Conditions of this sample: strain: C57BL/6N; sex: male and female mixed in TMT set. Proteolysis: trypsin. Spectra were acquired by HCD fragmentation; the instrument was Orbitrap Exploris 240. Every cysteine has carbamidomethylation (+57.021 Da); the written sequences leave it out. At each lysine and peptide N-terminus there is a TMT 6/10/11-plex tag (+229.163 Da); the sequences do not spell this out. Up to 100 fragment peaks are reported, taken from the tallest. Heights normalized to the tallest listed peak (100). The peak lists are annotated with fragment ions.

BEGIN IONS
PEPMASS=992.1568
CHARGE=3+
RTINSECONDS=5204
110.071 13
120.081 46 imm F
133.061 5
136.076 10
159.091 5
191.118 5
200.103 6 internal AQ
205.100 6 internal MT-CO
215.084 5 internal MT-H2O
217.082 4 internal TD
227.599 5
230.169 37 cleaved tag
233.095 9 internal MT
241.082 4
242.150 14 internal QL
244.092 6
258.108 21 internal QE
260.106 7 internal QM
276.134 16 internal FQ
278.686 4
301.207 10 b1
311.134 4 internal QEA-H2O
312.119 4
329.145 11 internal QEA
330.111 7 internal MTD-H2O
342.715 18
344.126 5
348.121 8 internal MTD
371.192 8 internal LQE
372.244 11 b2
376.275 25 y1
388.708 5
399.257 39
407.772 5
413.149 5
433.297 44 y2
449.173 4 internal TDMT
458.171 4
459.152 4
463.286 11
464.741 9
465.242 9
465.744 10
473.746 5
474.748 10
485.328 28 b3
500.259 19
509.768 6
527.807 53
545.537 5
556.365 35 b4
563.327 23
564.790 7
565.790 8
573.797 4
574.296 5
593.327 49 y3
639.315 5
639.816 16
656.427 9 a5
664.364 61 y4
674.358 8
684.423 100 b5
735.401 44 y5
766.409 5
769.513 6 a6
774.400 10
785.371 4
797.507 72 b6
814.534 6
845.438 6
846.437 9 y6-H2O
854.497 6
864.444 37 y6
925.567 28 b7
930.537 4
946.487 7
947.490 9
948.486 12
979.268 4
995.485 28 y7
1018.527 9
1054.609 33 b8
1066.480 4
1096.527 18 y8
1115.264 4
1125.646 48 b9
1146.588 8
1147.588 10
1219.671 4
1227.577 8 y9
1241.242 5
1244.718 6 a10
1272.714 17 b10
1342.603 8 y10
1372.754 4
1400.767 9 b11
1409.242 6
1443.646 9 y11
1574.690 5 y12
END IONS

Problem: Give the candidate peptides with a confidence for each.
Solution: AALAQLQEAFQMTDMTMEAACGK
Certainty: 99%
Alternative assignments: none

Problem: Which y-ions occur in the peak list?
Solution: y1, y2, y3, y4, y5, y6, y7, y8, y9, y10, y11 and y12.

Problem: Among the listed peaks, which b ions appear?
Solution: b1, b2, b3, b4, b5, b6, b7, b8, b9, b10 and b11.

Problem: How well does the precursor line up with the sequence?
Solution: Theoretical m/z = 992.1564, thus error = +0.4 ppm.